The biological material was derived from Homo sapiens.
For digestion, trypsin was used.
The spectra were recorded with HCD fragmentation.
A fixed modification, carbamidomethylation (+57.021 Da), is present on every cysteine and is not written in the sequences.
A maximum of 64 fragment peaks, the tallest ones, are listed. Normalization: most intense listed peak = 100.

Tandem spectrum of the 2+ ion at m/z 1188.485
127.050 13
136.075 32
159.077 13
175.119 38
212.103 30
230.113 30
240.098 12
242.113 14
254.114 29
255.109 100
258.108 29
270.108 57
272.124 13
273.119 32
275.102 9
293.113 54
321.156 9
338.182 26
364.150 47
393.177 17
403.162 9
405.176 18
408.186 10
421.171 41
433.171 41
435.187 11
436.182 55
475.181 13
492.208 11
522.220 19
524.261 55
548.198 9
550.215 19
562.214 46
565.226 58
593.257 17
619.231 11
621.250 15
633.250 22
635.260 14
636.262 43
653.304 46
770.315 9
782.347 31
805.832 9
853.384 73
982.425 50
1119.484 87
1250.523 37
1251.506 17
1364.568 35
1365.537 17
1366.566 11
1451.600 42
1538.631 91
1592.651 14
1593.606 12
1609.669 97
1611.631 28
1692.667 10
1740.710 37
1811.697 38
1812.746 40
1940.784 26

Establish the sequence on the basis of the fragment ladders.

The precursor's neutral mass is 2374.955 Da, given m/z 1188.485 and charge 2+.

y series | from C-terminus | start H2O + H+ (19.018):
y1 175.119: +156.101 = R
y2 338.182: +163.063 = Y
y3 524.261: +186.079 = W
y4 653.304: +129.043 = E
y5 782.347: +129.043 = E
y6 853.384: +71.037 = A
y7 982.425: +129.041 = E
y8 1119.484: +137.059 = H
y9 1250.523: +131.039 = M
y10 1364.568: +114.045 = N
y11 1451.600: +87.032 = S
y12 1538.631: +87.031 = S
y13 1609.669: +71.038 = A
y14 1740.710: +131.041 = M
y16 1940.784: +200.074 = possibly A + E (order not shown)
What remains between the final y ion and the whole peptide (MH+)? 435.18 = a gap (residues unknown)

b ions, from the N-terminus, starting at a proton (1.007):
b ion 273.119: +272.112 = a gap (residues unknown)
b ion 436.182: +163.063 = Y
b ion 565.226: +129.044 = E
b ion 636.262: +71.036 = A

Reading, N- to C-terminus: {272.112}YEAMASSNMHEAEEWYR (unresolved stretches are given as masses).

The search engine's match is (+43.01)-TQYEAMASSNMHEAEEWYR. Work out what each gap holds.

272.112 Da is (+43.01)-TQ, whose residues add up to 272.112.
Total: 2374.958 Da calculated, 2374.955 Da from the precursor.

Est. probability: 0.99
Interpreted peaks:
136.075: immonium Y
159.077: internal AS
175.119: y1
255.109: b2-H2O
273.119: b2
275.102: internal YE-H2O
293.113: internal YE
321.156: y2-NH3
338.182: y2
364.150: internal YEA
403.162: internal EAMA
408.186: a3
421.171: internal QYE
436.182: b3
492.208: internal QYEA
524.261: y3
548.198: b4-NH3
565.226: b4
619.231: b5-NH3
636.262: b5
653.304: y4
782.347: y5
853.384: y6
982.425: y7
1119.484: y8
1250.523: y9
1364.568: y10
1451.600: y11
1538.631: y12
1592.651: y13-NH3
1609.669: y13
1740.710: y14
1940.784: y16